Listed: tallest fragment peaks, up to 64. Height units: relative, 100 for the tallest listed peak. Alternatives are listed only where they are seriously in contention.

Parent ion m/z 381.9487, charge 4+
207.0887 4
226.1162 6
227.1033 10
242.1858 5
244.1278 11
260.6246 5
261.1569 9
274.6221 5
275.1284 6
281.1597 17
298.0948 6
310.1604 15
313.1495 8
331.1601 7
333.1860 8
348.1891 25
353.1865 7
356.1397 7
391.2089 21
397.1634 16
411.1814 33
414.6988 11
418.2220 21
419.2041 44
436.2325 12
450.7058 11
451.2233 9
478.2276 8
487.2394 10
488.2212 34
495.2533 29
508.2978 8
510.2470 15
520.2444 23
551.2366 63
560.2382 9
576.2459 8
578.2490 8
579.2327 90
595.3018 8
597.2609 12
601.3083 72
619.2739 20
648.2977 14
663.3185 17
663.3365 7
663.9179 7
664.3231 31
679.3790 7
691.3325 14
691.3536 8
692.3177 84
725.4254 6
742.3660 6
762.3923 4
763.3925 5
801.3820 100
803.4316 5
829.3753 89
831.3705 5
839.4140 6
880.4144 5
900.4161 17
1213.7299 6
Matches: {"QAVHC(cam)IHAIFSNK": 0.99}
Calculated mass: 1523.7667 Da
Precursor error: -0.7 ppm
Matched intensity: 47%
Backbone bonds with an ion: 5 of 12
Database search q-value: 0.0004
From protein: Sister chromatid cohesion protein PDS5 homolog A (Pds5a, Q6A026)
Protein positions: 737-749
Precursor neutral mass: 1523.766 Da
Order not fixed by the main ion series: Q1-H4, C5-H7, A8-I9, N12-K13
Peak annotations:
207.0887 4 ?
226.1162 6 ?
227.1033 10 ?
242.1858 5 ?
244.1278 11 y2-17
260.6246 5 ?
261.1569 9 y2
274.6221 5 ?
275.1284 6 ?
281.1597 17 b3-18
298.0948 6 ?
310.1604 15 ?
313.1495 8 ?
331.1601 7 y3-17
333.1860 8 ?
348.1891 25 y3
353.1865 7 ?
356.1397 7 ?
391.2089 21 ?
397.1634 16 int(VHC(cam))
411.1814 33 int(HC(cam)I)
414.6988 11 b7-18^2+
418.2220 21 b4-18
419.2041 44 b4-17
436.2325 12 b4
450.7058 11 ?
451.2233 9 ?
478.2276 8 y4-17
487.2394 10 ?
488.2212 34 ?
495.2533 29 y4
508.2978 8 ?
510.2470 15 int(VHC(cam)I)
520.2444 23 ?
551.2366 63 ?
560.2382 9 ?
576.2459 8 ?
578.2490 8 b5-18
579.2327 90 b5-17
595.3018 8 ?
597.2609 12 ?
601.3083 72 ?
619.2739 20 ?
648.2977 14 ?
663.3185 17 ?
663.3365 7 ?
663.9179 7 ?
664.3231 31 ?
679.3790 7 y6
691.3325 14 b6-18
691.3536 8 ?
692.3177 84 b6-17
725.4254 6 ?
742.3660 6 ?
762.3923 4 ?
763.3925 5 ?
801.3820 100 ?
803.4316 5 ?
829.3753 89 b7-17
831.3705 5 ?
839.4140 6 ?
880.4144 5 ?
900.4161 17 b8-17
1213.7299 6 ?

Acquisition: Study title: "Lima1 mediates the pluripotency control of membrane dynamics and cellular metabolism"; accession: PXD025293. Sampled organism(s): Mus musculus. The study examines the role of Lima1 in mouse embryos and pluripotent stem cells, including its control by the naive pluripotency circuit and its function in membrane blebbing and mitochondrial energetics. This proteomics dataset identifies potential Lima1 interactors by proximity-dependent biotinylation followed by enrichment of biotinylated peptides. Conditions of this sample: treatment: proximity-dependent biotinylation of Lima1 interactors; extract: anti-biotin antibody enrichment of biotinylated peptides. Enzyme used for proteolysis: trypsin. The peptides were measured on timsTOF Pro. Peaks come from MaxQuant's processed lists, in which most multiply charged fragments are given as 1+.